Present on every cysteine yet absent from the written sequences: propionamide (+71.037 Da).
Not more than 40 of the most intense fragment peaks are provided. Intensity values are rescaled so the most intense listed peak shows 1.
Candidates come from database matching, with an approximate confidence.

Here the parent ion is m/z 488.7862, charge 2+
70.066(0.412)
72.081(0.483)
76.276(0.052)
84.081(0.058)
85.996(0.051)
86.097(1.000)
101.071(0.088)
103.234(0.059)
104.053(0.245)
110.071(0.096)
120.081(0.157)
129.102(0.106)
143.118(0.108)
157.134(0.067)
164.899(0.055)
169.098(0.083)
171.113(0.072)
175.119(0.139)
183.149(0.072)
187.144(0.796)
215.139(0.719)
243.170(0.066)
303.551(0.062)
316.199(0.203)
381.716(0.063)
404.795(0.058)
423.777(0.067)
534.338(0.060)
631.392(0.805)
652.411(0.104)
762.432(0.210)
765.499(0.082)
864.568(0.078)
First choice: TLMPVFLR
Match confidence: 0.95
Theoretical neutral mass: 975.5576 Da; Matched intensity: 78%; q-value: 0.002; From protein: NLR family member X1 (NLRX1, A7MB19); Position in protein: 742-749; Taxon: Bos taurus; Neutral mass: 975.558 Da; Residues whose order the peaks leave open: T1-L2, V5-L7
Ions assigned: {"y1": 175.12, "y4": 534.34, "y5": 631.39, "y5++": 316.20, "y6": 762.43, "y6++": 381.72, "b2": 215.14, "a2": 187.14, "imm P": 70.07, "imm V": 72.08, "imm L/I": 86.10, "imm M": 104.05, "imm F": 120.08}

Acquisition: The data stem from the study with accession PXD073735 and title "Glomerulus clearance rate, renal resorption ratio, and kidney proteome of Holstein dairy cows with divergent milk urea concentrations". The analysed material came from Bos taurus. The study asks why Holstein dairy cows with high milk urea concentrations have lower renal clearance of urea, uric acid and creatinine. It compares renal clearance and the kidney cortex and medulla proteome of 9 high-milk-urea cows with 9 low-milk-urea cows kept on the same diet. Sample details: strain: German Holstein; material: kidney cortex and medulla; medium: total mixed ration, 15% crude protein. The peptides result from digestion with trypsin. The experiment used Q Exactive HF as its mass spectrometer.